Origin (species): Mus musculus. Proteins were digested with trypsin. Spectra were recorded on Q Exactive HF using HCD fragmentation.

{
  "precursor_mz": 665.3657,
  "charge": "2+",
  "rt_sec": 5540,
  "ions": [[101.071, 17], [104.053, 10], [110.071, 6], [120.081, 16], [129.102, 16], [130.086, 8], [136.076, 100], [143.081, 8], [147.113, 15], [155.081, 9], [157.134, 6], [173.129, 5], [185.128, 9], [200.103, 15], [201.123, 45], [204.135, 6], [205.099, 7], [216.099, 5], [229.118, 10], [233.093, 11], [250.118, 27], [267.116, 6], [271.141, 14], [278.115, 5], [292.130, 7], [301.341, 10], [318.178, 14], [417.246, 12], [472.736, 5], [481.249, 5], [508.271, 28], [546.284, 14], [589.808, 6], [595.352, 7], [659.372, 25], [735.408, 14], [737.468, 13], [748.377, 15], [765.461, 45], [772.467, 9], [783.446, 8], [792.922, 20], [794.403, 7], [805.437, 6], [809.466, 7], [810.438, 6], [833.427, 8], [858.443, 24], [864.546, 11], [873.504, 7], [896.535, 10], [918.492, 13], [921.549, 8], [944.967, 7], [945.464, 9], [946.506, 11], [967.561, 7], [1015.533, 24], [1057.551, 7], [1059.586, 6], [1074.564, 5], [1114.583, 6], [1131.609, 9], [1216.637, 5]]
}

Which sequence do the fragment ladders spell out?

Precursor neutral mass is 1328.717 Da (m/z 665.3657, charge state 2+).

y ladder as read from the C-terminus, with water plus a proton (19.018) as the base:
y1 147.113: +128.095 = K
y2 204.135: +57.022 = G
y3 318.178: +114.043 = N
y4 417.246: +99.068 = V
y5 546.284: +129.038 = E
y6 659.372: +113.088 = L/I
y7 772.467: +113.095 = L/I
y8 873.504: +101.037 = T
y? 1131.609: +258.105 = tentatively E + E
Between the last y ion and the whole peptide (MH+): 198.12 = a gap consistent with P + T

The steps fix <198.12><258.105>TLLEVNGK, where a mass stands for residues that they leave open. Mass does not tell L from I, so L stands for either.

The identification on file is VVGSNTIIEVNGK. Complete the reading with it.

The gap of 198.12 is VV, calculated 198.137.
The gap of 258.105 is GSN, calculated 258.096.
The whole peptide comes to 1328.730 Da, against 1328.717 measured.

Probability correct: 90%
Matched peaks: 147.113 y1, 204.135 y2, 318.178 y3, 417.246 y4, 546.284 y5, 659.372 y6, 772.467 y7, 873.504 y8, 1131.609 y11, 129.102 y1-H2O, 130.086 y1-NH3, 1057.551 y10-NH3, 1114.583 y11-NH3